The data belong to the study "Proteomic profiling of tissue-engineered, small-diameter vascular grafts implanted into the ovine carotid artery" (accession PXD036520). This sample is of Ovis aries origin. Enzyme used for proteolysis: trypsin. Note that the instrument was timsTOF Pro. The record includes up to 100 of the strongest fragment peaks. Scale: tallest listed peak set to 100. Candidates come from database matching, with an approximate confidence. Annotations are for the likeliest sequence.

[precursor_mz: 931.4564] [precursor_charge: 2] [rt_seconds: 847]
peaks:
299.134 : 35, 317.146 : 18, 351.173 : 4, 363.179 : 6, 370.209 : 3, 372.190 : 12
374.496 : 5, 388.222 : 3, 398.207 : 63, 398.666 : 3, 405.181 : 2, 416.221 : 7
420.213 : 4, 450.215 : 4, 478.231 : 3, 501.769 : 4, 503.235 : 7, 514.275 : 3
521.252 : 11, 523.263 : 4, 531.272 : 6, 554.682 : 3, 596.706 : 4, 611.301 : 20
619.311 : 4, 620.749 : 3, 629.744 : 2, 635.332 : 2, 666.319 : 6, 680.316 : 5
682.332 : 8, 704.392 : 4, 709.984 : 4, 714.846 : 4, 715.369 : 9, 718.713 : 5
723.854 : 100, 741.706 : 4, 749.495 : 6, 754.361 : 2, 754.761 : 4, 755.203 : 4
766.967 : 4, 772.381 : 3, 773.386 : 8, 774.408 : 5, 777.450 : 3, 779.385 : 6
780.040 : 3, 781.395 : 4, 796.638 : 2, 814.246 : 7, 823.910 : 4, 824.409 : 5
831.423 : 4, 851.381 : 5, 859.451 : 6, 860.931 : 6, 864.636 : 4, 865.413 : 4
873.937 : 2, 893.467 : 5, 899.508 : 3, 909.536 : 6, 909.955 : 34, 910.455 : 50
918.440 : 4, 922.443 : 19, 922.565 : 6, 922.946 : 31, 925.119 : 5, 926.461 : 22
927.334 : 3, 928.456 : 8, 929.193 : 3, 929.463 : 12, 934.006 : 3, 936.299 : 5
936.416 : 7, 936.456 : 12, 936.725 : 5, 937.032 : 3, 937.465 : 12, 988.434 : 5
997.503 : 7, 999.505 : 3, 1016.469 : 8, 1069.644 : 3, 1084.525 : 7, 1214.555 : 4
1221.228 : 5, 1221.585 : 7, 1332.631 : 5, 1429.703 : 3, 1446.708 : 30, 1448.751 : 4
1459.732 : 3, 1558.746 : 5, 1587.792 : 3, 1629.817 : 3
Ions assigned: 420.213 is y4 | 521.252 is y5 +T | 772.381 is y8 +PGP | 926.461 is y10 +PG | 997.503 is y11 +A | 1084.525 is y12 +S | 1221.585 is y13 +H | 611.301 is y13++ | 1446.708 is y15 +PQ | 723.854 is y15++ | 773.386 is y16++ +V | 823.910 is y17++ +T | 317.146 is b3 +(+43.01)-TAT | 416.221 is b4 +V | 865.413 is b8 | 936.456 is b9 +A | 754.361 is y8-H2O | 1332.631 is y14-NH3 | 666.319 is y14-H2O++ | 714.846 is y15-H2O++ | 1629.817 is y17-NH3 | 299.134 is b3-H2O | 398.207 is b4-H2O | 918.440 is b9-H2O | 1016.469 is b10-NH3 | 388.222 is a4 | 922.443 is prec-H2O++ | 922.946 is prec-NH3++ | 363.179 is internal-PQH | 824.409 is y17++ 13C | 937.465 is b9 13C
Proposed peptides: {"(+43.01)-TATVPQHSAPGPGPTDASK": "fairly confident"}
PTMs: carbamylation on the N-terminus
Mass error: +0.9 ppm
Explained intensity: 55%
Observed mass: 1860.898 Da